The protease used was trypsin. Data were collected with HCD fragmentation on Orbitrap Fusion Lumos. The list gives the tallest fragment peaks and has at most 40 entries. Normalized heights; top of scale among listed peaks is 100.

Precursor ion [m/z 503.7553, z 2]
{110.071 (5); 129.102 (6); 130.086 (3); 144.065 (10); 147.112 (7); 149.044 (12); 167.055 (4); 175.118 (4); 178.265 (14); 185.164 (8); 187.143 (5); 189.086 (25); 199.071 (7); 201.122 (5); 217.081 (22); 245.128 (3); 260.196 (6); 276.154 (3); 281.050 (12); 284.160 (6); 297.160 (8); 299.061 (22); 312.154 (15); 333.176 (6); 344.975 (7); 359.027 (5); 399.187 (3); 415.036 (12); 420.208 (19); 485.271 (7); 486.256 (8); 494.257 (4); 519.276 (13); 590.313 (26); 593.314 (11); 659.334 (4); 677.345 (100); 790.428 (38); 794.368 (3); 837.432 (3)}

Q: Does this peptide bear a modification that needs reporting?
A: No reportable modification.

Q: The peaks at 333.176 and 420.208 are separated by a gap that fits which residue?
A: The gap comes to 87.032. The residue that fits is serine (S), residue mass 87.032.

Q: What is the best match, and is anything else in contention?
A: DTISAVSGEK 99%

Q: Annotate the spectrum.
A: {"y(1)-H2O": 129.102, "y(1)-NH3": 130.086, "y(1)": 147.112, "a(2)": 189.086, "b(2)-H2O": 199.071, "internal IS": 201.122, "b(2)": 217.081, "y(2)": 276.154, "b(3)-H2O": 312.154, "y(3)": 333.176, "b(4)-H2O": 399.187, "y(4)": 420.208, "y(5)": 519.276, "y(6)": 590.313, "y(7)-H2O": 659.334, "y(7)": 677.345, "y(8)": 790.428}

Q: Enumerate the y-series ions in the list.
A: y1, y2, y3, y4, y5, y6, y7 and y8.